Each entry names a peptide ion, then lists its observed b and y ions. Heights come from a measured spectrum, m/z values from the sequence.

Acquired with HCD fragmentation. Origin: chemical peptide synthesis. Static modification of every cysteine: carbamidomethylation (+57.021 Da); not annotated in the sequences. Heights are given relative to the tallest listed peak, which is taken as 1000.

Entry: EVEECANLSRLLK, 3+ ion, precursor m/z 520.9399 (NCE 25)
147.113 → 45 y1
187.144 → 13 y3²⁺
229.118 → 54 b2
260.197 → 30 y2
265.195 → 4 y4²⁺
308.711 → 31 y5²⁺
358.161 → 7 b3
365.253 → 33 y6²⁺
373.281 → 8 y3
422.274 → 111 y7²⁺
457.793 → 269 y8²⁺
537.808 → 560 y9²⁺
602.329 → 708 y10²⁺
616.414 → 19 y5
666.851 → 1000 y11²⁺
716.385 → 38 y12²⁺
729.498 → 13 y6
843.541 → 11 y7
914.578 → 10 y8

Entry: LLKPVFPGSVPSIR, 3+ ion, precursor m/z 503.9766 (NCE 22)
175.119 → 6 y1
227.175 → 78 b2
236.648 → 279 y4²⁺
276.199 → 2 b5²⁺
286.182 → 28 y5²⁺
288.203 → 4 y2
329.698 → 3 y6²⁺
349.734 → 52 b6²⁺
355.270 → 11 b3
358.208 → 1 y7²⁺
375.235 → 18 y3
398.260 → 31 b7²⁺
406.735 → 811 y8²⁺
426.771 → 50 b8²⁺
452.323 → 1 b4
470.287 → 119 b9²⁺
472.288 → 1000 y4
480.269 → 41 y9²⁺
519.821 → 42 b10²⁺
551.392 → 44 b5
568.347 → 2 b11²⁺
571.356 → 47 y5
578.330 → 25 y11²⁺
642.377 → 136 y12²⁺
658.388 → 61 y6
698.460 → 259 b6
698.919 → 25 y13²⁺
715.410 → 101 y7
812.462 → 96 y8
852.534 → 19 b8
939.566 → 64 b9
959.531 → 2 y9
1038.635 → 36 b10
1155.652 → 2 y11

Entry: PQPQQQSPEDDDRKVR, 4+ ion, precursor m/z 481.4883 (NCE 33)
175.119 → 88 y1
226.119 → 295 b2
279.695 → 57 y4²⁺
323.171 → 21 b3
337.209 → 179 y5²⁺
377.191 → 135 y9³⁺
394.722 → 49 y6²⁺
406.202 → 54 y10³⁺
451.230 → 145 b4
452.236 → 143 y7²⁺
516.757 → 55 y8²⁺
558.383 → 28 y4
565.283 → 1000 y9²⁺
579.289 → 91 b5
608.799 → 454 y10²⁺
609.298 → 223 y15³⁺
672.829 → 71 y11²⁺
707.347 → 49 b6

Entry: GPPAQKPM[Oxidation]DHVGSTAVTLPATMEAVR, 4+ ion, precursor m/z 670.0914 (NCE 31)
155.081 → 110 b2
175.119 → 51 y1
252.134 → 52 b3
274.187 → 15 y2
303.157 → 9 y5²⁺
323.171 → 24 b4
345.224 → 51 y3
353.681 → 10 y6²⁺
437.726 → 599 y8²⁺
440.212 → 6 b13³⁺
451.230 → 57 b5
473.894 → 8 b14³⁺
474.267 → 79 y4
494.268 → 52 y9²⁺
497.573 → 18 b15³⁺
538.253 → 7 b10²⁺
564.279 → 50 b17³⁺
587.787 → 53 b11²⁺
605.308 → 118 y5
616.298 → 24 b12²⁺
659.814 → 30 b13²⁺
700.347 → 22 y20³⁺
706.355 → 259 y6
710.338 → 55 b14²⁺
735.366 → 12 b22³⁺
745.856 → 300 b15²⁺
777.392 → 186 y7
778.380 → 83 b23³⁺
795.391 → 231 b16²⁺
823.413 → 13 b8
845.914 → 243 b17²⁺
870.459 → 30 y17²⁺
874.445 → 1000 y8
902.457 → 141 b18²⁺
987.529 → 25 y9
1088.577 → 22 y10
1174.567 → 31 b11

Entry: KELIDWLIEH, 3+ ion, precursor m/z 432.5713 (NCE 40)
156.077 → 1000 y1
199.605 → 11 y3²⁺
256.147 → 11 y4²⁺
258.145 → 94 b2
285.119 → 271 y2
300.174 → 34 b5²⁺
371.229 → 177 b3
398.203 → 244 y3
484.313 → 65 b4
511.287 → 96 y4
599.340 → 106 b5
697.367 → 5 y5
785.419 → 28 b6

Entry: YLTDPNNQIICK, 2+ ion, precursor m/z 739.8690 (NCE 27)
147.113 → 81 y1
277.155 → 720 b2
307.143 → 391 y2
378.202 → 149 b3
420.228 → 236 y3
493.229 → 182 b4
493.758 → 702 y8²⁺
533.312 → 100 y4
551.271 → 76 y9²⁺
590.282 → 8 b5
601.795 → 95 y10²⁺
658.337 → 63 y11²⁺
661.370 → 47 y5
704.325 → 12 b6
775.413 → 63 y6
818.368 → 13 b7
889.456 → 70 y7
946.427 → 29 b8
986.509 → 1000 y8
1059.510 → 45 b9
1101.536 → 270 y9
1172.595 → 21 b10
1202.583 → 550 y10
1315.667 → 26 y11
1332.625 → 11 b11

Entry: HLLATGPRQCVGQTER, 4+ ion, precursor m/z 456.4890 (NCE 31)
175.119 → 199 y1
203.108 → 29 y3²⁺
251.150 → 456 b2
268.663 → 23 b5²⁺
304.162 → 74 y2
325.523 → 30 b9³⁺
364.234 → 107 b3
378.866 → 9 b10³⁺
405.209 → 401 y3
423.751 → 50 b8²⁺
435.271 → 192 b4
487.780 → 342 b9²⁺
533.268 → 283 y4
536.319 → 48 b5
567.795 → 772 b10²⁺
590.289 → 1000 y5
593.341 → 39 b6
615.804 → 61 y10²⁺
617.330 → 54 b11²⁺
644.315 → 56 y11²⁺
645.840 → 93 b12²⁺
689.358 → 27 y6

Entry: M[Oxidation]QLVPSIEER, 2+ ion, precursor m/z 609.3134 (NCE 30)
175.119 → 37 y1
276.101 → 289 b2
304.162 → 45 y2
365.690 → 37 y6²⁺
389.185 → 438 b3
415.224 → 5 y7²⁺
433.204 → 16 y3
488.254 → 95 b4
546.288 → 6 y4
633.320 → 17 y5
730.373 → 1000 y6
829.441 → 285 y7
942.525 → 252 y8
1070.584 → 18 y9

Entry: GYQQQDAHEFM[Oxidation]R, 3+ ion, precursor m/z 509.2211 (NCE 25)
175.119 → 65 y1
221.092 → 329 b2
349.151 → 116 b3
368.166 → 65 y5²⁺
403.684 → 191 y6²⁺
461.198 → 208 y7²⁺
469.223 → 60 y3
525.227 → 294 y8²⁺
589.256 → 623 y9²⁺
598.265 → 72 y4
653.286 → 1000 y10²⁺
735.324 → 61 y5
806.361 → 23 y6
921.388 → 52 y7
1049.447 → 21 y8

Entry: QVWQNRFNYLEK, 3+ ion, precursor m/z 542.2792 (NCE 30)
147.113 → 287 y1
228.134 → 96 b2
276.155 → 195 y2
389.239 → 77 y3
414.214 → 14 b3
485.261 → 61 y7²⁺
542.272 → 513 b4
542.283 → 513 y8²⁺
552.303 → 55 y4
606.312 → 583 y9²⁺
666.346 → 182 y5
699.352 → 1000 y10²⁺
739.862 → 54 b11²⁺
748.886 → 98 y11²⁺
813.414 → 31 y6
1083.558 → 17 y8

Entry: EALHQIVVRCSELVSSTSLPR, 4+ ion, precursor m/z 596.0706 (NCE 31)
175.119 → 287 y1
201.087 → 65 b2
226.119 → 136 b4²⁺
272.172 → 306 y2
287.171 → 33 y5²⁺
385.256 → 173 y3
451.230 → 145 b4
472.288 → 538 y4
573.336 → 348 y5
579.289 → 145 b5
588.317 → 39 y11²⁺
644.351 → 33 y17³⁺
647.340 → 122 b11²⁺
660.367 → 297 y6
692.373 → 123 b6
711.862 → 1000 b12²⁺
736.388 → 30 b20³⁺
746.383 → 93 y13²⁺
747.400 → 678 y7
768.404 → 503 b13²⁺
845.451 → 126 y15²⁺
846.468 → 82 y8
890.509 → 40 b8

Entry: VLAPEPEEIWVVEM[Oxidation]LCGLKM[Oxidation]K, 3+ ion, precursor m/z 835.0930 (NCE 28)
147.113 → 18 y1
213.160 → 1000 b2
284.197 → 313 b3
294.148 → 52 y2
422.243 → 51 y3
506.753 → 12 y8²⁺
510.292 → 19 b5
571.274 → 26 y9²⁺
592.349 → 38 y5
620.809 → 28 y10²⁺
670.343 → 23 y11²⁺
752.379 → 46 y6
763.382 → 66 y12²⁺
819.924 → 35 y13²⁺
865.463 → 30 y7
884.446 → 42 y14²⁺
948.967 → 18 y15²⁺
997.493 → 958 y16²⁺
1012.499 → 26 y8
1062.015 → 87 y17²⁺
1110.541 → 712 y18²⁺
1141.541 → 44 y9
1146.060 → 366 y19²⁺
1202.602 → 18 y20²⁺
1240.610 → 58 y10
1339.678 → 31 y11
1525.758 → 46 y12

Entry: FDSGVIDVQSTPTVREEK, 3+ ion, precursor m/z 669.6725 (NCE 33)
147.113 → 539 y1
263.103 → 708 b2
276.155 → 105 y2
350.135 → 110 b3
407.156 → 89 b4
429.738 → 161 y7²⁺
480.261 → 105 y8²⁺
506.225 → 128 b5
523.777 → 69 y9²⁺
561.299 → 255 y4
587.807 → 91 y10²⁺
619.309 → 78 b6
637.341 → 365 y11²⁺
694.854 → 255 y12²⁺
734.336 → 86 b7
751.396 → 1000 y13²⁺
829.441 → 159 y15²⁺
833.404 → 76 b8
858.468 → 827 y7
872.957 → 365 y16²⁺
930.471 → 196 y17²⁺
959.516 → 213 y8
1046.548 → 517 y9
1174.606 → 293 y10
1273.675 → 133 y11
1388.702 → 177 y12

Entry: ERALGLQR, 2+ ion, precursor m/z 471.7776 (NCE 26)
175.119 → 287 y1
286.151 → 156 b2
293.687 → 4 y5²⁺
303.178 → 42 y2
320.692 → 6 b6²⁺
329.206 → 20 y6²⁺
357.188 → 16 b3
384.722 → 11 b7²⁺
407.256 → 1000 y7²⁺
416.262 → 25 y3
470.272 → 44 b4
473.283 → 222 y4
527.294 → 49 b5
586.367 → 104 y5
640.378 → 164 b6
657.404 → 266 y6
768.436 → 201 b7